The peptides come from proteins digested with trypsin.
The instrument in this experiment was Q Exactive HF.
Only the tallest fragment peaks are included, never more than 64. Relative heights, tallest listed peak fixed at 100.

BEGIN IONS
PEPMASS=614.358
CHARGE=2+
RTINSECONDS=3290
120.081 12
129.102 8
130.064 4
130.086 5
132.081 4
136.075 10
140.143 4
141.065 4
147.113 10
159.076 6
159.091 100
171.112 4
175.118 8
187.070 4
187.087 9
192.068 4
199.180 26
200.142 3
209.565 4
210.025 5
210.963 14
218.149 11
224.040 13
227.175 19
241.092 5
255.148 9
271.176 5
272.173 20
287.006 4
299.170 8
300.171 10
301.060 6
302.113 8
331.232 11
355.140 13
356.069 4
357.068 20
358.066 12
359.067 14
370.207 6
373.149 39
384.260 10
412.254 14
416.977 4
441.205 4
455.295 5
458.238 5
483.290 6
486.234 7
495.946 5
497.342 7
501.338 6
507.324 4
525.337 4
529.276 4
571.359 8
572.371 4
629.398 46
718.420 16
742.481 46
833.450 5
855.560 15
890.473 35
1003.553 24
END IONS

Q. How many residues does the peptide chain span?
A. 12 residues in total.

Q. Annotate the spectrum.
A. 147.113 = y1 +K, 218.149 = y2 +A, 331.232 = y3 +L, 501.338 = y5 +GL, 572.371 = y6 +A, 629.398 = y7 +G, 742.481 = y8 +I, 855.560 = y9 +L, 187.070 = b2 +AD, 373.149 = b3 +W, 486.234 = b4 +L, 129.102 = y1-H2O, 130.086 = y1-NH3, 355.140 = b3-H2O, 159.076 = a2, 458.238 = a4, 171.112 = int. IG, 199.180 = int. LI-CO, 227.175 = int. LI, 272.173 = int. WL-CO, 299.170 = int. IGAG, 300.171 = int. WL, 302.113 = int. DW, 159.091 = imm(W)

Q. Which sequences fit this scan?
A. ADWLIGAGLLAK
Probability: 99%
Runners-up: none

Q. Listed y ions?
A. y1, y2, y3, y5, y6, y7, y8 and y9.

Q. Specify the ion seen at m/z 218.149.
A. Identity of m/z 218.149: y2 - the last 2 residues (AK), charge 1+.